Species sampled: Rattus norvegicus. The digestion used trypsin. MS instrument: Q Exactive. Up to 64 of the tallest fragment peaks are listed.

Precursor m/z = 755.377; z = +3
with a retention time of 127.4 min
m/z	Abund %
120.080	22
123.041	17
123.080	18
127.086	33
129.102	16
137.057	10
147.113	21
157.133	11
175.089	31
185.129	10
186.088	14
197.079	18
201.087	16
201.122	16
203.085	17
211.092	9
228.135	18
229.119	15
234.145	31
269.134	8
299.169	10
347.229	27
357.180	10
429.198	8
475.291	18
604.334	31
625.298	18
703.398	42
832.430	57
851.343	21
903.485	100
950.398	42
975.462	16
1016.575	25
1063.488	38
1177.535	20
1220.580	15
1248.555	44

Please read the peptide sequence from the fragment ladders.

The precursor's neutral mass is 2263.109 Da, given m/z 755.377 and charge 3+.

We read the y series from the C-terminus, starting from water plus a proton (19.018):
y1 147.113: +128.095 = K
y2 234.145: +87.032 = S
y3 347.229: +113.084 = L/I
y4 475.291: +128.062 = Q
y5 604.334: +129.043 = E
y6 703.398: +99.064 = V
y7 832.430: +129.032 = E
y8 903.485: +71.055 = A
y9 1016.575: +113.090 = L/I
Remainder from the last y ion to MH+: 1247.54 = residues not identified by this step

b ions read from the N-terminal end; the starting point is a proton (1.007):
b2 203.085: +202.078 = possibly A + M, or D + S, or T + T (order not shown)
b? 851.343: +648.258 = residues not identified by this step
b? 950.398: +99.055 = V
b? 1063.488: +113.090 = L/I
b? 1177.535: +114.047 = N
b? 1248.555: +71.020 = A

Combined: [202.078 Da][648.258 Da]VLNALAEVEQLSK. These steps give only the mass of each gap. Any L could be I.

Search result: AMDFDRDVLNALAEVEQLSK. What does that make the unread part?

AM weighs 202.078, for the gap of 202.078.
DFDRD weighs 648.250, for the gap of 648.258.
Total: 2263.115 Da calculated, 2263.109 Da from the precursor.

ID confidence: very strong
Peak identities: 120.080: imm F, 129.102: y_1-H2O, 147.113: y_1, 157.133: internal-AL-CO, 175.089: a_2, 185.129: internal-AL, 186.088: internal-NA, 201.087: internal-AE, 201.122: internal-LS, 203.085: b_2, 228.135: internal-LN, 229.119: internal-EV, 234.145: y_2, 347.229: y_3, 357.180: internal-VEQ, 429.198: internal-AEVE, 475.291: y_4, 604.334: y_5, 703.398: y_6, 832.430: y_7, 851.343: b_7, 903.485: y_8, 950.398: b_8, 1016.575: y_9, 1063.488: b_9, 1177.535: b_10, 1220.580: a_11, 1248.555: b_11